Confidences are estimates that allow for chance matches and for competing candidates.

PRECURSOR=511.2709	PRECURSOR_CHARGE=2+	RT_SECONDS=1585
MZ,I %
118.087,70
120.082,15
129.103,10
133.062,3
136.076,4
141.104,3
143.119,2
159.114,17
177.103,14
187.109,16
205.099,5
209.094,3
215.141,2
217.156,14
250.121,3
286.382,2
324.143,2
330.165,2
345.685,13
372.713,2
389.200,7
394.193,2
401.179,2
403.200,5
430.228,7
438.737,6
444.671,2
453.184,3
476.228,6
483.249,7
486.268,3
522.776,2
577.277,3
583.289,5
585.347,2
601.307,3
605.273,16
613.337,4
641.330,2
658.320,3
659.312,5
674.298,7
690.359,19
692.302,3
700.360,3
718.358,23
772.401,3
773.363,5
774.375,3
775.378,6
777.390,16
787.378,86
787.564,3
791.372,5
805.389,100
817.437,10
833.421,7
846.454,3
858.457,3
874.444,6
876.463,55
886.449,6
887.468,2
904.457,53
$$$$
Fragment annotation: {"y1": 118.087, "y2": 217.156, "b2": 205.099, "b4": 476.228, "b5": 605.273, "b6": 718.358, "b7": 805.389, "b7++": 403.200, "b8": 904.457, "b7-H2O": 787.378, "b7-H2O++": 394.193, "b8-H2O": 886.449, "a2": 177.103, "a5": 577.277, "a6": 690.359, "a7": 777.390, "a8": 876.463, "internal-SV-CO": 159.114, "internal-SV": 187.109, "internal-EIS": 330.165, "internal-DRE": 401.179, "internal-REIS": 486.268, "immonium F": 120.082}
Proposed peptide: GFDREISVV
Assignment confidence: firm
Mods: none
Calculated mass: 1020.5240 Da
Explained intensity: 76%
Bond coverage: 6 of 8
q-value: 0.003
Source protein: Heat induced stress protein YflT (SAMN02745219_03046, A0A1M6L476)
Neutral mass: 1020.527 Da

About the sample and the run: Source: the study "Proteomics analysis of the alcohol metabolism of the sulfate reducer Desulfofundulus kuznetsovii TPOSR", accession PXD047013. The sample was taken from Desulfofundulus sp. TPOSR. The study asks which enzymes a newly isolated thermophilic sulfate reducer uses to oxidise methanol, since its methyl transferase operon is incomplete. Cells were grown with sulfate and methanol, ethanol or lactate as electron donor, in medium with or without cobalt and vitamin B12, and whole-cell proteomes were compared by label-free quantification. The digestion used trypsin. Measured on Orbitrap Exploris 480 (HCD).